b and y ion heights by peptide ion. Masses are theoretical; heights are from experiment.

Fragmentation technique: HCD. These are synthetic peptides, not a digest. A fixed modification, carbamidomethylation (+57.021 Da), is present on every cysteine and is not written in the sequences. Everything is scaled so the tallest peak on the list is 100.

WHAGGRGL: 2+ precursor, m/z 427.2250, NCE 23
132.102	1	y1+
189.123	1	y2+
324.146	57	b2+
333.167	1	b6++
334.185	84	y7++
345.224	1	y3+
395.183	9	b3+
402.246	1	y4+
452.204	1	b4+
459.267	21	y5+
509.226	1	b5+
530.305	100	y6+
667.363	7	y7+

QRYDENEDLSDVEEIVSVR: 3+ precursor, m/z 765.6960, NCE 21
175.119	22	y1+
274.187	10	y2+
361.219	62	y3+
416.232	7	y7++
460.288	54	y4+
525.710	27	b8++
566.796	7	y10++
573.372	30	y5+
582.252	24	b9++
625.768	20	b10++
683.281	77	b11++
702.414	45	y6+
732.815	28	b12++
797.337	23	b13++
831.457	100	y7+
861.858	43	b14++
918.400	33	b15++
930.525	18	y8+
935.385	9	b7+
967.934	17	b16++
1045.552	24	y9+
1050.412	22	b8+
1132.584	34	y10+
1163.496	13	b9+
1365.555	13	b11+
1464.624	7	b12+

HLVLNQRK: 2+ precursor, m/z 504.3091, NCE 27
147.113	18	y1+
251.150	66	b2+
350.219	16	b3+
431.256	15	b7++
435.780	15	y7++
463.303	7	b4+
545.315	5	y4+
658.399	30	y5+
757.468	100	y6+
870.552	24	y7+

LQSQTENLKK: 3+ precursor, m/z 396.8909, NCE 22
147.113	5	y1+
242.150	21	b2+
251.671	2	y4++
275.208	3	y2+
329.182	1	b3+
366.716	2	y6++
388.292	2	y3+
430.745	3	y7++
457.241	3	b4+
474.261	100	y8++
502.335	8	y4+
521.780	2	b9++
538.291	32	y9++
558.288	1	b5+
631.377	4	y5+
732.425	15	y6+
860.484	1	y7+
947.516	1	y8+

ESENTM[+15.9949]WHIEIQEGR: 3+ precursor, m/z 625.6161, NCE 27
175.119	2	y1+
217.082	12	b2+
232.140	15	y2+
301.666	6	y5++
346.124	2	b3+
361.183	7	y3+
489.242	25	y4+
491.259	33	y8++
584.299	65	y9++
602.326	24	y5+
657.817	77	y10++
708.340	100	y11++
731.368	34	y6+
765.362	78	y12++
829.883	46	y13++
844.452	30	y7+
873.399	25	y14++
981.511	9	y8+
1167.591	8	y9+

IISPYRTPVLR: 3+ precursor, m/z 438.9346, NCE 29
175.119	7	y1+
227.175	6	b2+
288.203	1	y2+
314.207	1	b3+
371.240	1	y6++
452.772	1	y7++
484.324	2	y4+
501.298	13	y8++
544.814	100	y9++
585.372	2	y5+
601.356	30	y10++
1027.594	1	b9+

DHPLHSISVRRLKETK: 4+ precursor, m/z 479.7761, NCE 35
127.050	1	b2++
147.113	28	y1+
248.160	10	y2+
253.093	100	b2+
300.648	3	b5++
309.695	1	y5++
344.164	1	b6++
350.146	2	b3+
377.203	7	y3+
439.605	1	y11+++
463.230	3	b4+
471.269	10	b12+++
485.291	29	y12+++
505.298	3	y4+
513.967	1	b13+++
522.986	8	y13+++
555.337	62	y14+++
556.981	3	b14+++
558.846	2	y9++
590.664	3	b15+++
615.388	12	y10++
618.382	1	y5+
658.904	23	y11++
727.434	34	y12++
783.976	13	y13++

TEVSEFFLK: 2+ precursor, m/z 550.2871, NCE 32
147.113	28	y1+
231.098	100	b2+
260.197	22	y2+
330.166	3	b3+
407.265	15	y3+
554.334	20	y4+
683.376	15	y5+
770.408	67	y6+
869.477	92	y7+
998.519	8	y8+

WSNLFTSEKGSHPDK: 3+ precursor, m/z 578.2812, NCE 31
147.113	33	y1+
262.140	8	y2+
274.119	11	b2+
359.193	60	y3+
384.704	4	y7++
388.162	4	b3+
449.225	5	y8++
492.741	11	y9++
501.246	3	b4+
543.265	31	y10++
583.283	4	y5+
616.799	47	y11++
640.305	19	y6+
648.314	4	b5+
673.341	40	y12++
730.362	53	y13++
736.352	4	b13++
768.400	14	y7+
773.878	100	y14++
793.865	12	b14++
897.442	6	y8+
1085.522	15	y10+
1232.591	12	y11+